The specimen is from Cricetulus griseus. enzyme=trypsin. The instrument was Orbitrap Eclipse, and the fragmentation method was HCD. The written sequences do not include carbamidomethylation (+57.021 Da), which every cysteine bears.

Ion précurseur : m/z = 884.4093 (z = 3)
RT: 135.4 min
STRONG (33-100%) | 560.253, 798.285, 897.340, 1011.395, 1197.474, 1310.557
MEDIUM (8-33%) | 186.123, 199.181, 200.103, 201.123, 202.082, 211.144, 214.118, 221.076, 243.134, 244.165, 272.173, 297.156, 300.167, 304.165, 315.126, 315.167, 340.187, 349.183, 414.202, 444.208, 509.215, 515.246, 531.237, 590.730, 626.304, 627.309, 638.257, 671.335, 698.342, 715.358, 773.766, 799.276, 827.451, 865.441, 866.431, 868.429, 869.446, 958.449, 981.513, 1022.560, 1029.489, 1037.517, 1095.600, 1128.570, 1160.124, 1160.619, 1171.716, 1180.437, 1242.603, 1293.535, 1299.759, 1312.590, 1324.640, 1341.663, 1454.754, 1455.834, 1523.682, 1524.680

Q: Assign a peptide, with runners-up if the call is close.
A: NSIESIANEAVNVLWNVCECSSR 0.99

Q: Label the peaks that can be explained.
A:
int. VN-CO: 186.123
int. SI: 201.123
b2: 202.082
int. VN: 214.118
int. IE: 243.134
b3-H2O: 297.156
b3: 315.167
y3: 349.183
b4: 444.208
y4: 509.215
b5: 531.237
y9-NH3^2: 590.730
b6-H2O: 626.304
b6-NH3: 627.309
y5: 638.257
b7-NH3: 698.342
b7: 715.358
y6: 798.285
y7: 897.340
b9: 958.449
y8: 1011.395
b10: 1029.489
b11: 1128.570
y9-NH3: 1180.437
y9: 1197.474
b12: 1242.603
y10-NH3: 1293.535
y10: 1310.557
b13-NH3: 1324.640
b13: 1341.663
b14: 1454.754
y12: 1523.682
y12 iso1: 1524.680

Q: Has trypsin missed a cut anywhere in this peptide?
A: No missed cleavages.

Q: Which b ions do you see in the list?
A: b2, b3, b4, b5, b7, b9, b10, b11, b12, b13 and b14.

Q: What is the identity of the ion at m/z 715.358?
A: The peak at m/z 715.358 is b7: the first 7 residues (NSIESIA), charge 1+.